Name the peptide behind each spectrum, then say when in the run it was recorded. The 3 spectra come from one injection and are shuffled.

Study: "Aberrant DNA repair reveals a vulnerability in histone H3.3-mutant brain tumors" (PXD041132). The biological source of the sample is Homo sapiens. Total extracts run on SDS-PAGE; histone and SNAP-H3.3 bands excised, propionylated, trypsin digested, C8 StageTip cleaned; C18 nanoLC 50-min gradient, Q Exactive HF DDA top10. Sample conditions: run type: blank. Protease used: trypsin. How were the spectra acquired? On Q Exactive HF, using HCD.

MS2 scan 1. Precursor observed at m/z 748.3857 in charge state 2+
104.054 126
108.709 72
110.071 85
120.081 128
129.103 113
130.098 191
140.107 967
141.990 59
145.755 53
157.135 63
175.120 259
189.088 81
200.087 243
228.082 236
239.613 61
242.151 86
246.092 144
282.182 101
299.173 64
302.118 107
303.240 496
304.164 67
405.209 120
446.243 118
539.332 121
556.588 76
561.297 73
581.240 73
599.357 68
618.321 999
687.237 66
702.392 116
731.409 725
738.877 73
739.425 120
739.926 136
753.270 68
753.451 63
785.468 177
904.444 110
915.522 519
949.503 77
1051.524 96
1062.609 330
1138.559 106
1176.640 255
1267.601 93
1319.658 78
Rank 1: STMNFK(+56.03)IGGVTER
Conf.: 90%
Marked peaks: 104.05 = immonium M; 120.08 = immonium F; 175.12 = y1; 189.09 = b2; 246.09 = int MN; 302.12 = b3-H2O; 304.16 = y2; 405.21 = y3; 446.24 = int NFK(+56.03); 561.30 = y5; 581.24 = b5; 618.32 = y6; 731.41 = y7; 915.52 = y8; 1062.61 = y9; 1176.64 = y10
Recorded at 50.7 min

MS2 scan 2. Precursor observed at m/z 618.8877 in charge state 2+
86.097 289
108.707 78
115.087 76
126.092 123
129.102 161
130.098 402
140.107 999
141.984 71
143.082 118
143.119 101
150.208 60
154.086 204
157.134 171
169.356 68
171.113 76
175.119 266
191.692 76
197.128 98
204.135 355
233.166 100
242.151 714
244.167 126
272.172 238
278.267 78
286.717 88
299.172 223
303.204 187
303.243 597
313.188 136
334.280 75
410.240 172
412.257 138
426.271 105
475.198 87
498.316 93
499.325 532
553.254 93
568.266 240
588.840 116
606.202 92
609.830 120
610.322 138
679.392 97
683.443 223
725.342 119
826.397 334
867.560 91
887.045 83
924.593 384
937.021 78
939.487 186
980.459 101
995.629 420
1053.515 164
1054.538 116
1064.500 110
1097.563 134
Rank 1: AAVAGK(+56.03)K(+56.03)PVVGK
Conf.: 90%
Marked peaks: 115.09 = a2; 129.10 = y1-H2O; 143.08 = b2; 204.14 = y2; 242.15 = b3; 299.17 = int AVAG; 303.20 = y3; 313.19 = b4; 412.26 = int VAGK(+56.03); 426.27 = int GK(+56.03)K(+56.03); 498.32 = y9^2; 499.33 = y5; 683.44 = y6; 867.56 = y7; 924.59 = y8; 995.63 = y9
Recorded at 40.7 min

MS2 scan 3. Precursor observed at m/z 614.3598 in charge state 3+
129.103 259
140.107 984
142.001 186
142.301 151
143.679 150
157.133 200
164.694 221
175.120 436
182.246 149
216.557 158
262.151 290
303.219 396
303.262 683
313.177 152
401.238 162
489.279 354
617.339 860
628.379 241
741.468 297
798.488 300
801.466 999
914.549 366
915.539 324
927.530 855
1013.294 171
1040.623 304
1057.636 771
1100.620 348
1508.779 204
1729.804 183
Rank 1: RLGLSTLGELK(+56.03)QNLSR
Conf.: 90%
Marked peaks: 175.12 = y1; 262.15 = y2; 401.24 = y6^2; 489.28 = y4; 617.34 = y5; 628.38 = b6; 741.47 = b7; 798.49 = b8; 801.47 = y6; 914.55 = y7; 927.53 = b9; 1040.62 = b10; 1100.62 = y9
Recorded at 59.8 min